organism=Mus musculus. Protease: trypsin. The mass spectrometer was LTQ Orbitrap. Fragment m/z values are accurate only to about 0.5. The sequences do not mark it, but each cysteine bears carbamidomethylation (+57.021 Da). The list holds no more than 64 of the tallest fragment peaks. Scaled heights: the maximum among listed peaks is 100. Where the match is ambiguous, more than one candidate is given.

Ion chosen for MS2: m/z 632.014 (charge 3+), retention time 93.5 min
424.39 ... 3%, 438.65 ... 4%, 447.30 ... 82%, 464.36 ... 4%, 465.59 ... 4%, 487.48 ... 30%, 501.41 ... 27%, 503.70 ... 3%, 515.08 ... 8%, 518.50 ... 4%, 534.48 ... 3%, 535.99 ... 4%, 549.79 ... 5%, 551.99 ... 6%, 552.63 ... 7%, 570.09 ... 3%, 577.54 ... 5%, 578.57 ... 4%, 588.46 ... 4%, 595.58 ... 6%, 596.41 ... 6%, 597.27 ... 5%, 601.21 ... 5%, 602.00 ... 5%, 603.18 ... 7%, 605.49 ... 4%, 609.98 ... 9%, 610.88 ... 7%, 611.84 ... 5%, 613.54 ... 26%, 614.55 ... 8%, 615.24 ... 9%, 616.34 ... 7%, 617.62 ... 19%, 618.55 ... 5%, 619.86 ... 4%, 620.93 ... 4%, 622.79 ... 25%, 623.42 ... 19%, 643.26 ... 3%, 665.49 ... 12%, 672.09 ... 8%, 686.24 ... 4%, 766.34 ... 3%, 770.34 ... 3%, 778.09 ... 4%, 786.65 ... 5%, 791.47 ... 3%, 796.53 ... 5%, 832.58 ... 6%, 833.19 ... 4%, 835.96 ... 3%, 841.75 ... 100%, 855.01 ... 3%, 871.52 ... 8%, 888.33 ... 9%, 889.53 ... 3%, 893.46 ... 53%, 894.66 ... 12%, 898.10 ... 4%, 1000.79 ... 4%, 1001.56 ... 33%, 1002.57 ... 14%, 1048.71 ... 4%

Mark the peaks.
424.39 y4, 665.49 y6 +LQ, 796.53 y7 +M, 893.46 y8 +P, 447.30 y8^2, 841.75 y14^2, 898.10 y15^2 +L, 888.33 b7, 1001.56 b8 +L, 501.41 b8^2, 615.24 b10^2 +PM, 672.09 b11^2 +L, 889.53 b7 isotope, 894.66 y8 isotope, 1002.57 b8 isotope

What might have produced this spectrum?
VLDFEHFLPMLQTVAK(+6)
Probability correct: 99%

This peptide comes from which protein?
Myosin light polypeptide 6 (Myl6, Q60605), residues 64 to 79.

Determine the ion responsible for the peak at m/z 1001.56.
Identity of m/z 1001.56: b8 - the first 8 residues (VLDFEHFL), charge 1+.

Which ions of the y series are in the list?
y4, y6, y7, y8, y14 and y15.